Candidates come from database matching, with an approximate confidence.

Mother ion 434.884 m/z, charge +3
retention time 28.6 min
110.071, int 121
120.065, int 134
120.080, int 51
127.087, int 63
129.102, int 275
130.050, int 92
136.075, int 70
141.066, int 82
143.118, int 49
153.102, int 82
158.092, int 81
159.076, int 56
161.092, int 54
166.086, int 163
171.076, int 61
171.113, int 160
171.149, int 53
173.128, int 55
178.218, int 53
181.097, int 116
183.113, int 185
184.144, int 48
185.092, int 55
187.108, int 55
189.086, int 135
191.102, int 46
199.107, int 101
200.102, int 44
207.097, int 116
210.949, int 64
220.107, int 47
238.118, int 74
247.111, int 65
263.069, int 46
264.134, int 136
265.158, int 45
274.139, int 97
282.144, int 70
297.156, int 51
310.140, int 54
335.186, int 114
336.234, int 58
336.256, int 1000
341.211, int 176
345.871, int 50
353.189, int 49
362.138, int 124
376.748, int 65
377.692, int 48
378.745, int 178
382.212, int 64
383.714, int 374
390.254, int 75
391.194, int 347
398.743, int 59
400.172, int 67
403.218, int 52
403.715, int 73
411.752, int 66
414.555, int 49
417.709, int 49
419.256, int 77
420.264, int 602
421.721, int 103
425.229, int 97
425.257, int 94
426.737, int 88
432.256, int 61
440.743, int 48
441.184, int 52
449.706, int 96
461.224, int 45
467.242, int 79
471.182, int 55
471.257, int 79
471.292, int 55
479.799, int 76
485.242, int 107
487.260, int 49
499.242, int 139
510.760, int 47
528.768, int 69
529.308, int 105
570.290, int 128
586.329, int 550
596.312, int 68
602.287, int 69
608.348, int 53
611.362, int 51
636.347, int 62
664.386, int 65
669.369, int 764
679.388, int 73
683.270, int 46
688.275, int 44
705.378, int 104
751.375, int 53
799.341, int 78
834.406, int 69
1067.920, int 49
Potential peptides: {"VM(+15.99)DVHDGKVVST": "fairly high, 90%"}
Modified residues: oxidation on M2; Molecular formula: C54H91N15O20S; Theoretical neutral mass: 1301.6286 Da; Matched intensity: 16%; Backbone bonds with an ion: 9 of 11; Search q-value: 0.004; Protein: Keratin, type I cytoskeletal 14 (KRT14, P02533); Location: 452-463
Annotation: Imm-H = 110.07, y1 = 120.07, b2-CH4SO = 183.11, y2-H2O = 189.09, y2 = 207.10, b2 = 247.11, y7++ = 353.19, b3 = 362.14, y8++ = 421.72, b8++ = 449.71, y9++ = 471.26, b9++ = 499.24, y10++ = 528.77, y11-CH4SO++ = 570.29, y11++ = 602.29, y7 = 705.38, b8-CH4SO = 834.41

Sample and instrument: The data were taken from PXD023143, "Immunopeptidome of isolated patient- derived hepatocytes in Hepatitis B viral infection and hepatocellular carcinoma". Source organism: Homo sapiens. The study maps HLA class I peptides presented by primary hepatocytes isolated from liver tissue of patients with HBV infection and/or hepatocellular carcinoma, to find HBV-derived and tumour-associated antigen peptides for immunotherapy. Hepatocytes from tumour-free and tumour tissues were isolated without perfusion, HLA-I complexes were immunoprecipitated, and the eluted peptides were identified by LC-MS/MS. Conditions of this sample: extract: HLA-I bound peptides (immunoprecipitation). Proteolytic digestion was not part of the sample preparation. Spectra from Orbitrap Fusion Lumos, fragmentation method HCD.